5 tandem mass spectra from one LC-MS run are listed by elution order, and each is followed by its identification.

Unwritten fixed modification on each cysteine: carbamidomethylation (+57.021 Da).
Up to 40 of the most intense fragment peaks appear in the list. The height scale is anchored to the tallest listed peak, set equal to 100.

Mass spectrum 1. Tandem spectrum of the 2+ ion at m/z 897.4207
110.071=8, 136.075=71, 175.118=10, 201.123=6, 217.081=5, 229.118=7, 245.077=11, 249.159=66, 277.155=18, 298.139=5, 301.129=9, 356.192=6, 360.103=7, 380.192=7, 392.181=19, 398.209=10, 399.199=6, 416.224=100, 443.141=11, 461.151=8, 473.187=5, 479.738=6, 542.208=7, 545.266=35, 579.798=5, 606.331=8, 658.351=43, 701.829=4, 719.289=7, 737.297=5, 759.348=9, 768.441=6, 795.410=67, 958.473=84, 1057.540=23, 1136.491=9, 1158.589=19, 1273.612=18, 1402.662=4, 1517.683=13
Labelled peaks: 175.118 = y1 +R, 416.224 = y4 +PSG, 545.266 = y5 +Q[Deamidated], 658.351 = y6 +L, 795.410 = y7 +H, 398.209 = y7^2, 958.473 = y8 +Y, 479.738 = y8^2, 1057.540 = y9 +V, 1158.589 = y10 +T, 579.798 = y10^2, 1273.612 = y11 +D, 1402.662 = y12 +E, 701.829 = y12^2, 1517.683 = y13 +D, 759.348 = y13^2, 277.155 = b2 +YL, 392.181 = b3 +D, 737.297 = b6 +EDT, 1136.491 = b9 +VYH, 399.199 = y4-NH3, 719.289 = b6-H2O, 249.159 = a2, 201.123 = internal-TV, 217.081 = internal-DT, 229.118 = internal-LD, 245.077 = internal-DE, 301.129 = internal-YH, 360.103 = internal-DED, 380.192 = internal-HLQ[Deamidated], 461.151 = internal-DEDT, 473.187 = internal-LDED, 110.071 = H immonium, 136.075 = Y immonium
Top candidate: YLDEDTVYHLQ[Deamidated]PSGR
Confidence: confident, 99%
PTMs: deamidation on Q11; Mass error: +0.0 ppm; Protein match: S-adenosylmethionine synthase isoform type-1 (MAT1A, Q00266); Protein positions: 235-249; Species: Homo sapiens; Precursor neutral mass: 1792.827 Da

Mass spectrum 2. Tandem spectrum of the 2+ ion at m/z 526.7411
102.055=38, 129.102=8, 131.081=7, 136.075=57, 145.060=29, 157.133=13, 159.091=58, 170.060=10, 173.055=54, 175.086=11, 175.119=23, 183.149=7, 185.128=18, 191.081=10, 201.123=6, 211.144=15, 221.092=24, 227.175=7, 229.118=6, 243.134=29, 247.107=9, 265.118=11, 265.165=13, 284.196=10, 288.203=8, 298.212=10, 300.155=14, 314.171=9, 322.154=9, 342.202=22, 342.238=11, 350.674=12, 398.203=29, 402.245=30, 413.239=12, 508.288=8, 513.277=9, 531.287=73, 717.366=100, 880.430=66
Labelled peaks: 175.119 = y1 +R, 288.203 = y2 +L, 402.245 = y3 +N, 531.287 = y4 +E, 717.366 = y5 +W, 880.430 = y6 +Y, 173.055 = b1 +[Carbamyl]-E, 513.277 = y4-H2O, 350.674 = y5-NH3^2, 145.060 = a1, 102.055 = E immonium, 136.075 = Y immonium, 159.091 = W immonium
Top candidate: [Carbamyl]-EYWENLR
Confidence: confident, 99%
PTMs: carbamylation on the N-terminus; Mass error: -4.4 ppm; Protein match: Betaine--homocysteine S-methyltransferase 1 (BHMT, Q93088); Protein positions: 350-356; Species: Homo sapiens; Precursor neutral mass: 1051.468 Da

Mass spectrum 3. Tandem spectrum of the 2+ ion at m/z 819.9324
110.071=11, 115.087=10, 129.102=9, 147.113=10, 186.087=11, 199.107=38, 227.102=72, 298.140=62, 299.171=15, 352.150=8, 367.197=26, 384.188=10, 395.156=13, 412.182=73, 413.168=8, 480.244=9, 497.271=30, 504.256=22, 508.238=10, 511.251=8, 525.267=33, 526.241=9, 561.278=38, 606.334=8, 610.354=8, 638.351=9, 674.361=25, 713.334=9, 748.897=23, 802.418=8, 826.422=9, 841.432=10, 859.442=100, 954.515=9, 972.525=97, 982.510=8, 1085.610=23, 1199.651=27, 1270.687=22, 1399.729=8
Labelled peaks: 147.113 = y1 +K, 367.197 = y3 +GY, 504.256 = y4 +H, 561.278 = y5 +G, 674.361 = y6 +I, 802.418 = y7 +Q, 859.442 = y8 +G, 972.525 = y9 +L, 1085.610 = y10 +I, 1199.651 = y11 +N, 1270.687 = y12 +A, 1399.729 = y13 +E, 748.897 = y14^2 +P, 129.102 = y1-H2O, 115.087 = a1, 186.087 = internal-AN, 199.107 = internal-PE-CO, 227.102 = internal-PE, 298.140 = internal-PEA, 299.171 = internal-ANI, 412.182 = internal-PEAN, 525.267 = internal-PEANI, 638.351 = internal-PEANIL, 110.071 = H immonium
Top candidate: [Carbamyl]-VPEANILGQIGHGYK
Confidence: confident, 99%
PTMs: carbamylation on the N-terminus; Mass error: -1.4 ppm; Protein match: Short/branched chain specific acyl-CoA dehydrogenase, mitochondrial (ACADSB, P45954); Protein positions: 270-284; Species: Homo sapiens; Precursor neutral mass: 1637.850 Da

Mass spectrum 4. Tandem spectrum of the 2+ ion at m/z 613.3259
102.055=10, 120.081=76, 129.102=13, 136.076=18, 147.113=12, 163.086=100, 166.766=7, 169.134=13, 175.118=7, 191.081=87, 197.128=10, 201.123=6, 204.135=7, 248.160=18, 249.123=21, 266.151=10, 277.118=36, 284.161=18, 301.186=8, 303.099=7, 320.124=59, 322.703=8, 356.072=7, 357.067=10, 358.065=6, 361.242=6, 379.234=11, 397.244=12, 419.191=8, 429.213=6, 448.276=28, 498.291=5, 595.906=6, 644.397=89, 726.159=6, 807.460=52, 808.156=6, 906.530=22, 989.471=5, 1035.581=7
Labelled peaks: 147.113 = y1 +K, 248.160 = y2 +T, 361.242 = y3 +L, 448.276 = y4 +S, 644.397 = y6 +PV, 322.703 = y6^2, 807.460 = y7 +Y, 906.530 = y8 +V, 1035.581 = y9 +E, 191.081 = b1 +[Carbamyl]-F, 320.124 = b2 +E, 419.191 = b3 +V, 129.102 = y1-H2O, 163.086 = a1, 169.134 = internal-PV-CO, 197.128 = internal-PV, 201.123 = internal-SL, 266.151 = internal-PVS-H2O, 284.161 = internal-PVS, 397.244 = internal-PVSL, 498.291 = internal-PVSLT, 102.055 = E immonium, 120.081 = F immonium, 136.076 = Y immonium
Top candidate: [Carbamyl]-FEVYPVSLTK
Confidence: confident, 99%
PTMs: carbamylation on the N-terminus; Mass error: -1.5 ppm; Protein match: UDP-glucuronosyltransferase 2B4 (UGT2B4, P06133); Protein positions: 74-83; Species: Homo sapiens; Precursor neutral mass: 1224.637 Da

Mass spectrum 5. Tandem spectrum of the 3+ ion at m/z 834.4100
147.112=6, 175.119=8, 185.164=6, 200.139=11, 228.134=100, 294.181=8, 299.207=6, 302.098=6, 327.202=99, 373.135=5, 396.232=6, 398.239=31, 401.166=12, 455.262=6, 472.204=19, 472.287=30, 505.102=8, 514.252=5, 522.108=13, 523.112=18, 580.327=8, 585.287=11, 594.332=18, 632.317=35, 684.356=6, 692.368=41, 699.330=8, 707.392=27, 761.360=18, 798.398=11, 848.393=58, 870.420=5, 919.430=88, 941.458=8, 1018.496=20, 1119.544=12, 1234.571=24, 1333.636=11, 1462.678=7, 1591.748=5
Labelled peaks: 175.119 = y1 +R, 472.287 = y4 +PSL, 632.317 = y5 +C, 761.360 = y6 +E, 848.393 = y7 +S, 919.430 = y8 +A, 1018.496 = y9 +V, 1119.544 = y10 +T, 1234.571 = y11 +D, 1333.636 = y12 +V, 1462.678 = y13 +E, 228.134 = b2 +[Carbamyl]-AI, 327.202 = b3 +V, 398.239 = b4 +A, 455.262 = b5 +G, 699.330 = b7 +DE, 798.398 = b8 +V, 200.139 = a2, 299.207 = a3, 302.098 = internal-GDE, 373.135 = internal-AGDE, 401.166 = internal-GDEV, 472.204 = internal-QEVD
Top candidate: [Carbamyl]-AIVAGDEVIQEVDTVASECPSLR
Confidence: confident, 99%
PTMs: carbamylation on the N-terminus; Mass error: -1.3 ppm; Precursor neutral mass: 2500.208 Da

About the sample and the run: Sample: Homo sapiens. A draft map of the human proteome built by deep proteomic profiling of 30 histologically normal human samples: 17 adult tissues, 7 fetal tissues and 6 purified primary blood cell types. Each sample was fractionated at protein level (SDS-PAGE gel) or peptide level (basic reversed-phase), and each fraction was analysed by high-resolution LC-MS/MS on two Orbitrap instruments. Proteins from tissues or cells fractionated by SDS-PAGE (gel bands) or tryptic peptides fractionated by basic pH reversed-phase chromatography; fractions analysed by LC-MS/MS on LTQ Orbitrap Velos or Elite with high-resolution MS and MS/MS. Sample conditions: clinical group: histologically normal; time: adult; material: liver; extract: basic reversed-phase peptide fractionation; method: basic reversed-phase fractionation, LTQ Orbitrap Velos; fraction: 19. The peptides result from digestion with trypsin. Fragmented using HCD.